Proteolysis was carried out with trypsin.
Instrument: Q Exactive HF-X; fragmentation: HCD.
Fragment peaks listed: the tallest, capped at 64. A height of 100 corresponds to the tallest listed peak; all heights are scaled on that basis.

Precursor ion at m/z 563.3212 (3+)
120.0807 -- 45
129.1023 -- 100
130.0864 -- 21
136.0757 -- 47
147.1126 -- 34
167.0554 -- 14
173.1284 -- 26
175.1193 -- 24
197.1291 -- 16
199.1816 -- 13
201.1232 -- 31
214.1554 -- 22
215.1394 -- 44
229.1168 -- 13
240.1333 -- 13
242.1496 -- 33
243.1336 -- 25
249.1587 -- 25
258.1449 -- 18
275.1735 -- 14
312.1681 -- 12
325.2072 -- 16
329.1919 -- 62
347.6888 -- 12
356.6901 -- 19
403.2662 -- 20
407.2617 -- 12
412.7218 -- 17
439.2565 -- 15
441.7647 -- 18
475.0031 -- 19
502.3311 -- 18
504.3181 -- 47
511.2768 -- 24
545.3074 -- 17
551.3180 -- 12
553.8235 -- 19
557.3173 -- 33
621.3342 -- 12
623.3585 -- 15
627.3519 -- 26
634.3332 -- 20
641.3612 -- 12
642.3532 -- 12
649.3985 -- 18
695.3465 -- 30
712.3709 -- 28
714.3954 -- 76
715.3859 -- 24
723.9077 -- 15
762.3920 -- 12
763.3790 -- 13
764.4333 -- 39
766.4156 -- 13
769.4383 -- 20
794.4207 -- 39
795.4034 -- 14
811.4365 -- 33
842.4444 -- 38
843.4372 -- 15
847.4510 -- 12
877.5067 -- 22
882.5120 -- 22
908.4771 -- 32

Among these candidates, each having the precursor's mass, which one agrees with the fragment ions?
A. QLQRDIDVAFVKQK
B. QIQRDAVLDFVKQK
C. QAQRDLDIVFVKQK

Answer B: QIQRDAVLDFVKQK.

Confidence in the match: confident
Marked peaks: immonium F = 120.0807, y1-H2O = 129.1023, y1-NH3 = 130.0864, y1 = 147.1126, a2 = 214.1554, b2 = 242.1496, y2-NH3 = 258.1449, y2 = 275.1735, b5-H2O²⁺ = 312.1681, y5²⁺ = 325.2072, b6-H2O²⁺ = 347.6888, b6²⁺ = 356.6901, y3 = 403.2662, y7²⁺ = 439.2565, y4 = 502.3311, b9-H2O²⁺ = 511.2768, precursor-H2O³⁺ = 557.3173, b11-H2O²⁺ = 634.3332, y5 = 649.3985, b6-NH3 = 695.3465, b6 = 712.3709, y12-NH3²⁺ = 715.3859, y12²⁺ = 723.9077, y6 = 764.4333, b7-NH3 = 794.4207, b7 = 811.4365, y7 = 877.5067
Apparently also in the isolation window: ELLQHPFLK [z=2] - b2 = 243.1336, y3 = 407.2617, y4 = 504.3181, b5 = 621.3342, y6 = 769.4383